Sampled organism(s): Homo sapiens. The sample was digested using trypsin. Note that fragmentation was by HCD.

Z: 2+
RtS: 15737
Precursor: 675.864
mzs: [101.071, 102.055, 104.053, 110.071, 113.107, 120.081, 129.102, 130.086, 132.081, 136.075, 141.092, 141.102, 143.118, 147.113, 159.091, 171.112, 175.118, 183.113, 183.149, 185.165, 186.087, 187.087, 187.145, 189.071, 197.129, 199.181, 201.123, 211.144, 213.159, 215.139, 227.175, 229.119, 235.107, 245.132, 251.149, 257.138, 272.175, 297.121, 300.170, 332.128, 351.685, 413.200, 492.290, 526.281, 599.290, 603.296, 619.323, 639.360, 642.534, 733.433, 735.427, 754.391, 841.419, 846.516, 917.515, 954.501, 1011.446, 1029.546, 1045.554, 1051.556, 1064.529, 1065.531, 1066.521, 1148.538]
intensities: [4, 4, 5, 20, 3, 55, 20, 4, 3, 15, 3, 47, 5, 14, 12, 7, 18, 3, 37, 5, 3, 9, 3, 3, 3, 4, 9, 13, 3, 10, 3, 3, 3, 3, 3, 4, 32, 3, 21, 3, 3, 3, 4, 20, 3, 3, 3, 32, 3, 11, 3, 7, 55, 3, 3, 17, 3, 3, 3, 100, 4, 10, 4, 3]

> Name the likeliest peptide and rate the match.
{"IWPLSDFGFLR": 0.99}

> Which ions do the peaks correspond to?
y1 = 175.118 | y4 = 492.290 | y5 = 639.360 | y6 = 754.391 | y7 = 841.419 | y8 = 954.501 | y9 = 1051.556 | y9 2+ = 526.281 | y10 2+ = 619.323 | b2 = 300.170 | a2 = 272.175 | int LS-H2O = 183.113 | int PL-CO = 183.149 | int LS = 201.123 | int PL = 211.144 | int PLSD = 413.200 | immonium F = 120.081 | immonium W = 159.091

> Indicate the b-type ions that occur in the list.
b2.

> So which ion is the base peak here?
At m/z 1051.556 the ion is y9, which denotes the last 9 residues (PLSDFGFLR), charge 1+.